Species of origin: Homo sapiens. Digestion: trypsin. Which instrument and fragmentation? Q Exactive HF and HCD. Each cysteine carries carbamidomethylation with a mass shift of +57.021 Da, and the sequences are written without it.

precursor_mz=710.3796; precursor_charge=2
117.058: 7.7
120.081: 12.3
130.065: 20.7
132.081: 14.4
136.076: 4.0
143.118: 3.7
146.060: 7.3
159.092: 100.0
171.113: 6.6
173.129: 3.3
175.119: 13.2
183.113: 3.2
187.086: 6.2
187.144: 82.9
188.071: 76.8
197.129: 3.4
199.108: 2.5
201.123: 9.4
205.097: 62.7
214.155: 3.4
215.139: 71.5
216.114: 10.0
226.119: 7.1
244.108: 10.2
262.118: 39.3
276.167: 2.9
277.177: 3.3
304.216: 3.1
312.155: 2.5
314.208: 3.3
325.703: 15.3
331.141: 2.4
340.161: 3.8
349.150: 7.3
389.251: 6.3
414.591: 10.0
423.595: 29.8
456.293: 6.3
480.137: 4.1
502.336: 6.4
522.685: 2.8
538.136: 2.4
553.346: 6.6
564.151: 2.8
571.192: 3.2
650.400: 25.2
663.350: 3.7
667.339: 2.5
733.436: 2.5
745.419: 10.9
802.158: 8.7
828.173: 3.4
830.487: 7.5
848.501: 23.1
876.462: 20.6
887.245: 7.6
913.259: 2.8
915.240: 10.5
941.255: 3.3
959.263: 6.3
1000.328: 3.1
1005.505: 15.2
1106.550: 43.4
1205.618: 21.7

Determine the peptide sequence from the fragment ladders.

At charge 2+, a precursor m/z of 710.3796 gives a neutral mass of 1418.745 Da.

y ions: C-terminus first, starting mass water plus a proton (19.018):
y1 175.119: +156.101 = R
y2 276.167: +101.048 = T
y3 389.251: +113.084 = L/I
y4 502.336: +113.085 = L/I
y6 745.419: +243.083 = a gap, perhaps D + Q, or E + N, or G + W
y7 876.462: +131.043 = M
y8 1005.505: +129.043 = E
y9 1106.550: +101.045 = T
y10 1205.618: +99.068 = V
Last y ion to MH+: 214.13 = a gap, perhaps L/I + T

We read the b series from the N-terminus, starting from a proton (1.007):
b2 215.139: +214.132 = a gap, perhaps L/I + T
b3 314.208: +99.069 = V

Reading, N- to C-terminus: (214.132 Da)VTEM(243.083 Da)LLTR (unresolved stretches are given as masses). Leu and Ile weigh the same, so both are written L.

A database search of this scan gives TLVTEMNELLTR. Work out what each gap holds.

214.132: TL, 214.132 by calculation
243.083: NE, 243.086 by calculation
The whole peptide comes to 1418.744 Da, against 1418.745 measured.

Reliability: 99%
What each peak is: 187.144 a2 | 215.139 b2 | 1106.550 y9 | 1205.618 y10 | 876.462 y7 | 1005.505 y8 | 175.119 y1 | 745.419 y6 | 502.336 y4 | 389.251 y3 | 197.129 b2-H2O | 314.208 b3 | 276.167 y2